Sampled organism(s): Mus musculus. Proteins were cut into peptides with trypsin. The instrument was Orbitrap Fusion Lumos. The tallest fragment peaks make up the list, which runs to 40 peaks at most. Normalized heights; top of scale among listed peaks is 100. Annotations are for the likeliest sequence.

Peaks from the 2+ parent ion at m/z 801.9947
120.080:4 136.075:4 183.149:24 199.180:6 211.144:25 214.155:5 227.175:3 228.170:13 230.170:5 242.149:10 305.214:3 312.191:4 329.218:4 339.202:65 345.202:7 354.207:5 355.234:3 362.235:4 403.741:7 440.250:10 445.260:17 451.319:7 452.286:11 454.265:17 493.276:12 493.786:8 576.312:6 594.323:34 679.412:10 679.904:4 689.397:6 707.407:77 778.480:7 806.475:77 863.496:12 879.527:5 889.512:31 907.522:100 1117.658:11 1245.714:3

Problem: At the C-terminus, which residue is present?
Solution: Leucine or isoleucine, L/I.

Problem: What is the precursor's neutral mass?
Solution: 1601.975 Da. Working: subtract the proton mass 1.00728 from the m/z, then multiply by 2.

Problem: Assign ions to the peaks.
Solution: b(1) = 362.235, b(2) = 493.276, b(3) = 594.323, b(4) = 707.407, b(5) = 806.475, b(6) = 907.522, b(8) = 1117.658, b(9) = 1245.714, y(2)-H2O = 227.175, b(3)-H2O = 576.312, b(4)-H2O = 689.397, b(6)-H2O = 889.512, a(4) = 679.412, a(5) = 778.480, a(6) = 879.527, int(PL-CO) = 183.149, int(PL) = 211.144, int(LQ-CO) = 214.155, int(LQ) = 242.149, int(TPL) = 312.191, int(PLQ) = 339.202, int(LQL) = 355.234, int(TPLQ) = 440.250, int(PLQL) = 452.286, cleaved tag = 305.214

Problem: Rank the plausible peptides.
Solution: [TMTpro]-GMTLVTPLQLLL
Est. probability: 99%
Close rivals: -

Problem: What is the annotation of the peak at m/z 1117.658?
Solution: Peak at m/z 1117.658, assigned b(8): the first 8 residues (GMTLVTPL), charge 1+.